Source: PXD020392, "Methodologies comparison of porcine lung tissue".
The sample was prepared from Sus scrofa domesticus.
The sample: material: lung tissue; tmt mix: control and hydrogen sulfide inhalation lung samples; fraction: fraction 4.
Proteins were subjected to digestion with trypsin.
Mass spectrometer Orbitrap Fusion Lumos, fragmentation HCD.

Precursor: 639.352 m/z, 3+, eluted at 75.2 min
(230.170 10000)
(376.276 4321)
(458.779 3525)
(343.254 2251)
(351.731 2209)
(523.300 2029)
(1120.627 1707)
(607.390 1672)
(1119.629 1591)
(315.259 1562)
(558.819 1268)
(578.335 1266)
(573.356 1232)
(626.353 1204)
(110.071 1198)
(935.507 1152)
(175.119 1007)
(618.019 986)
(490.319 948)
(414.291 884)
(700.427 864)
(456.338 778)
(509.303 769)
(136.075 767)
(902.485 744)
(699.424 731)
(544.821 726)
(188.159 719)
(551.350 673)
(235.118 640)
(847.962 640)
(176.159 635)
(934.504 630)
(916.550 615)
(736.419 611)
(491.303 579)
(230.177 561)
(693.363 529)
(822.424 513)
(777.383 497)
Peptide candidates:
1) (+229.16)-K(+229.16)DVDEAYM(+15.99)NK(+229.16), 0.99
Formula: C75[13C]12H141N16[15N]3O26S
Theoretical neutral mass: 1915.0329 Da
Share of listed intensity explained: 52%
Bond coverage: 6 of 9
Order not shown by the fragments: K1-D2, V3-D4, Y7-M8
Fragment assignments: {"imm Y": 136.075, "cleaved tag": 230.170, "b2^2+": 351.731, "y1": 376.276, "b4^2+": 458.779, "y2": 490.319, "b5^2+": 523.300, "b6^2+": 558.819, "y3-CH4SO": 573.356, "prec-CH4SO^3+": 618.019, "y4-CH4SO": 736.419, "b4": 916.550}
Further peaks fit a co-eluting peptide: (+229.16)-IIQDSDK(+229.16)/2 at m/z 638.88, with b2 456.338, y2 491.303, y3 578.335, y4 693.363, b4 699.424, y6 934.504